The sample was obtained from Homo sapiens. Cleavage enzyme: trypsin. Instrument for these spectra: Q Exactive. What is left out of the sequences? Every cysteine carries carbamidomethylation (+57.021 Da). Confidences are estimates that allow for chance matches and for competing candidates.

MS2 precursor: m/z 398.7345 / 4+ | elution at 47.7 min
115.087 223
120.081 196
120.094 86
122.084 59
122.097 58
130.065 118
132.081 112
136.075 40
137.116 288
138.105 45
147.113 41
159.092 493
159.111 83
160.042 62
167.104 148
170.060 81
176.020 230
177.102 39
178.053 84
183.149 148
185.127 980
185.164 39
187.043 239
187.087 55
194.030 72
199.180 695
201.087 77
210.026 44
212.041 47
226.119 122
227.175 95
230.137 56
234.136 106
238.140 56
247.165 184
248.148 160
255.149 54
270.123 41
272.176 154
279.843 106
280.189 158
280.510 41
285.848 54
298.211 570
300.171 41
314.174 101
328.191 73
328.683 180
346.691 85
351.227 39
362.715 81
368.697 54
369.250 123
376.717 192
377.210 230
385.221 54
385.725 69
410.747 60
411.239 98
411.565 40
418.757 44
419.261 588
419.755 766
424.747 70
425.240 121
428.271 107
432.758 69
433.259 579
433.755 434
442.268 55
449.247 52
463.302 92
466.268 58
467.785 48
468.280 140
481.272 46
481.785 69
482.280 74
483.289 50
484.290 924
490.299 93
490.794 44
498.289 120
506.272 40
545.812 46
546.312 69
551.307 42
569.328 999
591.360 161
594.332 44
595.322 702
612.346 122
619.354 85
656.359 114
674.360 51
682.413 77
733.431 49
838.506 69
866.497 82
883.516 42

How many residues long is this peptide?
The peptide has 12 residues.

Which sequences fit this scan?
QK(+8.01)QNR(+10.01)PIPQWIR(+10.01), 0.99

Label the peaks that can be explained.
m/z 185.127: y1
m/z 298.211: y2
m/z 484.290: y3
m/z 612.346: y4
m/z 385.725: b6++
m/z 883.516: b7
m/z 442.268: b7++
m/z 490.794: b8++
m/z 234.136: y3-NH3++
m/z 595.322: y4-NH3
m/z 346.691: y5-NH3++
m/z 247.165: b2-H2O
m/z 248.148: b2-NH3
m/z 656.359: b5-NH3
m/z 328.191: b5-H2O++
m/z 328.683: b5-NH3++
m/z 376.717: b6-H2O++
m/z 377.210: b6-NH3++
m/z 866.497: b7-NH3
m/z 433.259: b7-H2O++
m/z 433.755: b7-NH3++
m/z 481.785: b8-H2O++
m/z 482.280: b8-NH3++
m/z 545.812: b9-H2O++
m/z 546.312: b9-NH3++
m/z 226.119: int. PQ
m/z 272.176: int. WI-CO
m/z 300.171: int. WI
m/z 506.272: int. QNR(+10.01)P
m/z 159.092: imm W